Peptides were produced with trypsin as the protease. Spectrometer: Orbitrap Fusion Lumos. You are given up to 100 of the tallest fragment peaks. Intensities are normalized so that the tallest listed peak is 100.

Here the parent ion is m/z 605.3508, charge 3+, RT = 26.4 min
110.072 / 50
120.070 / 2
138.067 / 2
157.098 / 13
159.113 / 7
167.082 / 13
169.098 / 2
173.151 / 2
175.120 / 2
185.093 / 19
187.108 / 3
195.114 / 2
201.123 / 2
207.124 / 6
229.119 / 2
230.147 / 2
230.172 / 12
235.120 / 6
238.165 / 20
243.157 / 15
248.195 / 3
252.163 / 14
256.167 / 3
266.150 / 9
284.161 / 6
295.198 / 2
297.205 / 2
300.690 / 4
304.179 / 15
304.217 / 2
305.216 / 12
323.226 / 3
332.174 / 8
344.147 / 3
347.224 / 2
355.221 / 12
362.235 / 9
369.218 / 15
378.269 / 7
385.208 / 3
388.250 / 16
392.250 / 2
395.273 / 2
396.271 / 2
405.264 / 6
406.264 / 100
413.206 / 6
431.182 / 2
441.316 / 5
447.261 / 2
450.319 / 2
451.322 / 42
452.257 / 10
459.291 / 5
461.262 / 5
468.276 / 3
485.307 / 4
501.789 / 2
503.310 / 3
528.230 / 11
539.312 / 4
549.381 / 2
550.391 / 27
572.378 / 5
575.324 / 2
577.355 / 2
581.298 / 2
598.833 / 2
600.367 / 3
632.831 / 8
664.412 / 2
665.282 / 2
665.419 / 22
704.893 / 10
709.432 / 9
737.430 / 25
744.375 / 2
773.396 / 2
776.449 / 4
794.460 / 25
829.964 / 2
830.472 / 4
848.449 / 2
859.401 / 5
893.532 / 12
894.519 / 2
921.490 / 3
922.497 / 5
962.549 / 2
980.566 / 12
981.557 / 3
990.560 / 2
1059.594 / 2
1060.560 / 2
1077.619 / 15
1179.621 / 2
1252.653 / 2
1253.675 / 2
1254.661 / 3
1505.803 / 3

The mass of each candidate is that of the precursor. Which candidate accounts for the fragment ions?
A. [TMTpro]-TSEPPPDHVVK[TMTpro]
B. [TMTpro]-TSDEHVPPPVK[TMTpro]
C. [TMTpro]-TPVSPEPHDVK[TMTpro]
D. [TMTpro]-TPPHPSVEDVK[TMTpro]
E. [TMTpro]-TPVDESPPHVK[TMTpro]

Choose D, [TMTpro]-TPPHPSVEDVK[TMTpro].

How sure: very high, 99%
Peaks accounted for: 406.264 is b1 | 110.072 is immonium H | 451.322 is y1 | 550.391 is y2 | 794.460 is y4 | 737.430 is b4 | 665.419 is y3 | 185.093 is PS internal | 369.218 is b4++ | 1077.619 is y7 | 167.082 is PS-H2O internal | 157.098 is PS-CO internal | 980.566 is y6 | 305.216 is whole tag | 893.532 is y5 | 528.230 is PSVED internal | 452.257 is b6-H2O++ | 704.893 is y10++ | 266.150 is PSV-H2O internal | 709.432 is a4 | 332.174 is PPH internal | 632.831 is b9++ | 159.113 is SV-CO internal | 378.269 is a1 | 235.120 is PH internal | 207.124 is PH-CO internal | 284.161 is PSV internal | 413.206 is PSVE internal | 461.262 is b6++ | 572.378 is a3 | 485.307 is b2-H2O | 776.449 is y4-H2O | 539.312 is y7++ | 344.147 is VED internal | 600.367 is b3 | 187.108 is SV internal | 229.119 is VE internal | 195.114 is PP internal | 169.098 is SV-H2O internal | 431.182 is SVED internal | 962.549 is y6-H2O | 598.833 is y8-H2O++ | 575.324 is b8++ | 201.123 is VE-CO internal | 501.789 is b7-H2O++